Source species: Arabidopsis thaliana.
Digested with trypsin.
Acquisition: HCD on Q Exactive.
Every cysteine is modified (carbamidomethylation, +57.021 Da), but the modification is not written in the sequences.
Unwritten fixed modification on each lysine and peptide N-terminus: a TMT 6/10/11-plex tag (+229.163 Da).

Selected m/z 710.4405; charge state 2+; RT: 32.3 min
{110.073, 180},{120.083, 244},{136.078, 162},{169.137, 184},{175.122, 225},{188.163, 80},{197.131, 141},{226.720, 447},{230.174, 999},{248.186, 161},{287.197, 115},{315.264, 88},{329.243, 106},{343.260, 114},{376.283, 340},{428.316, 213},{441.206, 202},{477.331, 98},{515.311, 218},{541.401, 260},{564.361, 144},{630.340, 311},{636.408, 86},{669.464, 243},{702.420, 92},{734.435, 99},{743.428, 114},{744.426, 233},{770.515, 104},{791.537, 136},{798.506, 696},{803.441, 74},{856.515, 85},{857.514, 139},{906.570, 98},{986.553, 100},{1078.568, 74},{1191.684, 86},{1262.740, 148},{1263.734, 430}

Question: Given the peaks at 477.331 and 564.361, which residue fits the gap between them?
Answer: They sit 87.030 apart, and that matches serine (S) (residue mass 87.032).

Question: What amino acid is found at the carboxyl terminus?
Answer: Lysine, i.e. K.

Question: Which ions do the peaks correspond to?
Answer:
* 230.174 = cleaved tag
* 287.197 = b1
* 376.283 = y1
* 477.331 = y2
* 515.311 = b3
* 564.361 = y3
* 630.340 = b4
* 743.428 = b5
* 856.515 = b6

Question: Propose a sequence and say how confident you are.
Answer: GLN(+0.98)DLLSTK
Confidence in the match: 98%

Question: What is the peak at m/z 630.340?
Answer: The identity of the m/z 630.340 peak is b4: the first 4 residues (GLND), charge 1+.

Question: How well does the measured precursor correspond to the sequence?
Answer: The calculated m/z comes out at 710.4266, for an error of +19.6 ppm.

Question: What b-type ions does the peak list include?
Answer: b1, b3, b4, b5 and b6.

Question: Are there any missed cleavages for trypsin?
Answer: No missed cleavages.